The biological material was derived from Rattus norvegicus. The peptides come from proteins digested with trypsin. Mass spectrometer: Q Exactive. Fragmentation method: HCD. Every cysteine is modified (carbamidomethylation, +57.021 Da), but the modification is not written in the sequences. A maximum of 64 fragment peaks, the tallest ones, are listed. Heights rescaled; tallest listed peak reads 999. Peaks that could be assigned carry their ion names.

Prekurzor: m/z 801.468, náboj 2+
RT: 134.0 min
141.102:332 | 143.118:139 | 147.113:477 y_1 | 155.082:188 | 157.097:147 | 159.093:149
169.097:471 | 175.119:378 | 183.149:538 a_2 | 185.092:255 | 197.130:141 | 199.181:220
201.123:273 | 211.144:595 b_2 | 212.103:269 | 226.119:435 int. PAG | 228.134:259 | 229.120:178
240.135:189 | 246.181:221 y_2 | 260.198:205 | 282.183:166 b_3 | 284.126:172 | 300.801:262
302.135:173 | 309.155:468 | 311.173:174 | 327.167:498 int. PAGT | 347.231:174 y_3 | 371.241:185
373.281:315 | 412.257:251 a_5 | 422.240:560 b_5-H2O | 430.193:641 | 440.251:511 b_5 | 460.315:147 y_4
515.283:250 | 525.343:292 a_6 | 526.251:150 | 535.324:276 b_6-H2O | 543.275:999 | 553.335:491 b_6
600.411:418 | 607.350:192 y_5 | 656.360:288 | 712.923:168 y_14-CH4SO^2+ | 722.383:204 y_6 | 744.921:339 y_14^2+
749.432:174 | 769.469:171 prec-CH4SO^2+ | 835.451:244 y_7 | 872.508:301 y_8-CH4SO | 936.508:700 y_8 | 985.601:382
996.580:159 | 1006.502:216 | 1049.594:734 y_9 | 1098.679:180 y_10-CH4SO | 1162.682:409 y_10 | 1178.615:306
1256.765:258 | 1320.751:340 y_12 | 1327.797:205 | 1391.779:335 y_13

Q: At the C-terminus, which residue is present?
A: That is lysine (K).

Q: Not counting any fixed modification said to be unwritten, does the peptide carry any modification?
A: Yes, this peptide has oxidation on M11.

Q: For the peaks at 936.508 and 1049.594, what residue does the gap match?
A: The spacing comes out at 113.086. That corresponds to leucine or isoleucine (L/I), residue mass 113.084.

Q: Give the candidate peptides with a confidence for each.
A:
  IPAGTILTLDM(+15.99)LTVK	0.90